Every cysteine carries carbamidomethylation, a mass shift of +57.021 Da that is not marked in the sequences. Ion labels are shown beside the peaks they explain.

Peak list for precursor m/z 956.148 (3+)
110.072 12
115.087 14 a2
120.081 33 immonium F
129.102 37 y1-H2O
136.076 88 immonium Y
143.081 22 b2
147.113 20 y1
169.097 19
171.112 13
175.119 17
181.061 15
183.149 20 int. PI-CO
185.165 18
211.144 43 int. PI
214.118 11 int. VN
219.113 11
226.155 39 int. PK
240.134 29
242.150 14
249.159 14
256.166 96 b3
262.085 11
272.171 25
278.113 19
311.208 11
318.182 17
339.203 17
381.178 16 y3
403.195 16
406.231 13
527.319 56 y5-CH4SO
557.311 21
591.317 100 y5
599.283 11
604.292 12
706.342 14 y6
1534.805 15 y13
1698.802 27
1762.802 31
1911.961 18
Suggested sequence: AALVNFSEDCPKPILTQYLDPLM(ox)SK (confidence 90%)
Mods: oxidation on M23; Calculated mass: 2865.4293 Da; Matched intensity: 60%; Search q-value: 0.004; Cleavage: one end was not made by the enzyme; Residues the ladder does not order: V4-K12, P13-L19, P21-L22, M23-S24

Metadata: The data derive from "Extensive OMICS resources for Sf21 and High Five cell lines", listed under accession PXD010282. Species in the dataset: Spodoptera frugiperda and Trichoplusia ni. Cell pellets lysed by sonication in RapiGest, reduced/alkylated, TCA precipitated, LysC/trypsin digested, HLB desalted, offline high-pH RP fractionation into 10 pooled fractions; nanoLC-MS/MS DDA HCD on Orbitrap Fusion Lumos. Sample conditions: strain: Sf21; material: cells; extract: tryptic peptides, high pH reversed-phase prefractionated; method: MaxQuant Andromeda peak list, HCD FTMS. The peptides result from digestion with trypsin. Fragment m/z values are singly charged equivalents where a charge could be assigned, and as recorded otherwise.